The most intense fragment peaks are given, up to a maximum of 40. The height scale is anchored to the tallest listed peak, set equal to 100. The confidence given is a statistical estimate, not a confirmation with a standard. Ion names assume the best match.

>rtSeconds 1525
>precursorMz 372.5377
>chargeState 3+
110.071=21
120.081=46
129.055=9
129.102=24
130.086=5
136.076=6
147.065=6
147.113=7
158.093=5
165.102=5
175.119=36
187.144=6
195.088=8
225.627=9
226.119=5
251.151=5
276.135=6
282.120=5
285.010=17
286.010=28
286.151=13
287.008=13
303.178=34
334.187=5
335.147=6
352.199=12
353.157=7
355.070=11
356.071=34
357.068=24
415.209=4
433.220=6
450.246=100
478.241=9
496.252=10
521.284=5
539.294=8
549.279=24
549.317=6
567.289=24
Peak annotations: imm H 110.07, imm F 120.08, y1-NH3+ 158.09, y1+ 175.12, a2+ 187.14, HG internal 195.09, y3++ 225.63, LH internal 251.15, FQ internal 276.14, HGS internal 282.12, y2-NH3+ 286.15, y2+ 303.18, b3-H2O+ 334.19, b3+ 352.20, HGSA internal 353.16, y3-NH3+ 433.22, y3+ 450.25, b5-H2O+ 478.24, b5+ 496.25, a6+ 539.29, b6-H2O+ 549.28, y4+ 549.32, b6+ 567.29
Rank 1: TLHGSAVFQR 99%
Calculated monoisotopic mass: 1114.5883 Da; Precursor mass error: +2.6 ppm; Backbone bonds with an ion: 6 of 9; Order taken from the database: T1-H3, G4-S5

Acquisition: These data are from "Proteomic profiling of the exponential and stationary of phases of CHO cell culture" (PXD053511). The sample was obtained from Cricetulus griseus. The sample: strain: CHO-K1GS (non-antibody producing); material: cell pellet; medium: CD FortiCHO with 4 mM L-glutamine; treatment: cycloheximide before harvest; dose: 100 µg/ml for 5 min; time: 96 h (exponential phase). Protease for the digest: trypsin. Acquisition: HCD on Orbitrap Eclipse.